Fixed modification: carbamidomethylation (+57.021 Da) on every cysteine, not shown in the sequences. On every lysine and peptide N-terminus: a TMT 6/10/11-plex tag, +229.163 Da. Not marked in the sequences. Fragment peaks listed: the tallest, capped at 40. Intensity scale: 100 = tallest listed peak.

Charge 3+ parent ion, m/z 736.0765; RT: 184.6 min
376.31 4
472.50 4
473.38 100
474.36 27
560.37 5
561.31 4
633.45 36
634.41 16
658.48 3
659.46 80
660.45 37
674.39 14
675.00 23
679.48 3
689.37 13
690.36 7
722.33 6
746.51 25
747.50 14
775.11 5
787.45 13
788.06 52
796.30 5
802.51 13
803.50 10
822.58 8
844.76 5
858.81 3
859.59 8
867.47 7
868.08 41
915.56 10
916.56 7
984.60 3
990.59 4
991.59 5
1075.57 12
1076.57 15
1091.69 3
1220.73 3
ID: QMAVPSFTQQILCPK, probability 0.99
Modified residues: only the fixed ones | Molecular formula: C93[13C]8H166N22[15N]2O26S2 | Calculated monoisotopic mass: 2205.2056 Da | Matched intensity: 60% | Bond coverage: 9 of 14 | Organism: Homo sapiens | Observed mass: 2205.208 Da
Fragment annotation:
473.38: y2+
659.46: b4+
660.45: b4+ isotope
633.45: y3+
474.36: y2+ isotope
746.51: y4+
634.41: y3+ isotope
747.50: y4+ isotope
674.39: b10++
787.45: b12++
859.59: y5+
867.47: b13++
560.37: b3+
990.59: b7+
376.31: y1+
1091.69: b8+

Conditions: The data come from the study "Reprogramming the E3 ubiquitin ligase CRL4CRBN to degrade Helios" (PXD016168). Species of origin: Homo sapiens. Sample details: run type: fraction series; strain: Jurkat; material: cells; health: T-cell acute lymphoblastic leukemia cell line; time: 4 hours; tmt channels: vehicle (DMSO) x3, ALV1 1 µM, ALV2 1 µM; fraction: 21. Enzyme: trypsin. Mass spectrometer Orbitrap Fusion Lumos, fragmentation CID. MS2 resolution: low (0.5 m/z tolerance).